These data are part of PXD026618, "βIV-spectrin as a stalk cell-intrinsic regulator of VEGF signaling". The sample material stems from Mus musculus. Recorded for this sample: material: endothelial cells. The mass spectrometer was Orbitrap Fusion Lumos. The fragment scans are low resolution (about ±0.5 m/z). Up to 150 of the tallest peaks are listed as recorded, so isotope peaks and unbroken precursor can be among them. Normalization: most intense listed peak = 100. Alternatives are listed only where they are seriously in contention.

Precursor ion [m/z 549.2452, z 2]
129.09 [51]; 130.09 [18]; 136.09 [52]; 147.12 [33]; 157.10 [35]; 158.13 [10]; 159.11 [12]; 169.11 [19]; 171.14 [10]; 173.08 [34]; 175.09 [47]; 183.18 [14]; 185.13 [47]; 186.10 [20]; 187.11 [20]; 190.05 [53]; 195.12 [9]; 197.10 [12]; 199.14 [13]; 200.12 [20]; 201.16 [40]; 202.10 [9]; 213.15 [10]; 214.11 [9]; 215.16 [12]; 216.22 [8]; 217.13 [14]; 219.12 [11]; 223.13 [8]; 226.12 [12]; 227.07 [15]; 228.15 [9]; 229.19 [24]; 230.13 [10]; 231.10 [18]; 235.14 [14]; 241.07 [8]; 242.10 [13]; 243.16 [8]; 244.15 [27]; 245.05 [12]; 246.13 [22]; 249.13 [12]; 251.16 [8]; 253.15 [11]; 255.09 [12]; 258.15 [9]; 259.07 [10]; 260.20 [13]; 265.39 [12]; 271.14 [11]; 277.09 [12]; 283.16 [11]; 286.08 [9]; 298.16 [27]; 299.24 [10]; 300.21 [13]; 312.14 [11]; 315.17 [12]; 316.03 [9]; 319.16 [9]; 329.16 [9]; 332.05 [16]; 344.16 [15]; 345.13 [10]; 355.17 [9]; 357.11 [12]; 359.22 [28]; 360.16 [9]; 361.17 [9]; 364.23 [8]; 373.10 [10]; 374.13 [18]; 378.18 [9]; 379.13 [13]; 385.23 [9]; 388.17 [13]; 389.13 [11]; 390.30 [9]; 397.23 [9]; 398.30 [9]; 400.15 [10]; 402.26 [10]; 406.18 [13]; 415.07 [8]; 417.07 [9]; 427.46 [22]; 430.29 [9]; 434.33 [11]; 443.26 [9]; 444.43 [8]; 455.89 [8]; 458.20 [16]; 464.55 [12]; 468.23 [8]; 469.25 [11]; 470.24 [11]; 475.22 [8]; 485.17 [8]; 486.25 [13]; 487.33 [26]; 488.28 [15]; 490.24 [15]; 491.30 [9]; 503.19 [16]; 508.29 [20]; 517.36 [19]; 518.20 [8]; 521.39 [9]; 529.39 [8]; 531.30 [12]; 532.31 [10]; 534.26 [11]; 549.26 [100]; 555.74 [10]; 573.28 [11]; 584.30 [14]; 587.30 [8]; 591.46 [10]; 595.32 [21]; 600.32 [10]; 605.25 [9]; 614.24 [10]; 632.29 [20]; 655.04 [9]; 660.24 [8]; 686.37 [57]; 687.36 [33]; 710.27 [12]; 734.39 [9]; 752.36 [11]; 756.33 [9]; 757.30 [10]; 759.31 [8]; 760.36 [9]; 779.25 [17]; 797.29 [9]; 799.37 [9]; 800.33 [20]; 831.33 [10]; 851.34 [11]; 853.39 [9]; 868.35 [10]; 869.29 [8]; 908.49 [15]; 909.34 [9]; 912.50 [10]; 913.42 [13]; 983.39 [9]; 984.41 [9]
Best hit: unknown
Precursor neutral mass: 1096.476 Da